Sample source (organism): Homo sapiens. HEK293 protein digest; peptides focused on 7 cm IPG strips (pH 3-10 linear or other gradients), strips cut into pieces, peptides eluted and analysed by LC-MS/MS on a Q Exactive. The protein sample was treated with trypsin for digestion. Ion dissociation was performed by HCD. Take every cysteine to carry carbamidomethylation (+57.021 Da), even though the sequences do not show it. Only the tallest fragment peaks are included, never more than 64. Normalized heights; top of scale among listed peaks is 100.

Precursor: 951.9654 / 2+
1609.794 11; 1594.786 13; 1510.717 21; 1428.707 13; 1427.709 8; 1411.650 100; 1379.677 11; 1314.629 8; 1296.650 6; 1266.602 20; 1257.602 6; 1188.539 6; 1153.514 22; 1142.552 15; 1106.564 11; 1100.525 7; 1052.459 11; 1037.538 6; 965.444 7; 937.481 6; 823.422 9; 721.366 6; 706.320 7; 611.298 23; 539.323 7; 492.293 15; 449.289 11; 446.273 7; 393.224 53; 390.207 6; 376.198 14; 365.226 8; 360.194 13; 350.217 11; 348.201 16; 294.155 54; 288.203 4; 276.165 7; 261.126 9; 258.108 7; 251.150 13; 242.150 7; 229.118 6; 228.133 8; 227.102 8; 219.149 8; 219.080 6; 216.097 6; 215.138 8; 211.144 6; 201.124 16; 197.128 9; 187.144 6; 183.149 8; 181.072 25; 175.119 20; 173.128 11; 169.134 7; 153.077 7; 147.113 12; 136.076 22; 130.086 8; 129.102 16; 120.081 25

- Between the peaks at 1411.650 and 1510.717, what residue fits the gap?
  The residue matching the gap of 99.067 is valine (V), residue mass 99.068.

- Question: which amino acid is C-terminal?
  R, arginine.

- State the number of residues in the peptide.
  The peptide is 17 residues long.

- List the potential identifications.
  [Carbamyl]-HLVVPGDTITTDTGFMR, probability 99%

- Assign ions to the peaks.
  1411.650: y13 | 294.155: b2 | 393.224: b3 | 181.072: b1 | 120.081: imm F | 611.298: y5 | 1510.717: y14 | 175.119: y1 | 492.293: b4 | 1142.552: y10 | 1609.794: y15 | 197.128: internal VP | 365.226: a3 | 215.138: internal TI | 169.134: internal VP-CO | 153.077: a1 | 187.144: internal TI-CO

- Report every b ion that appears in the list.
  b1, b2, b3 and b4.

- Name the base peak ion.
  The signal at m/z 1411.650 corresponds to y13, namely the last 13 residues (PGDTITTDTGFMR), charge 1+.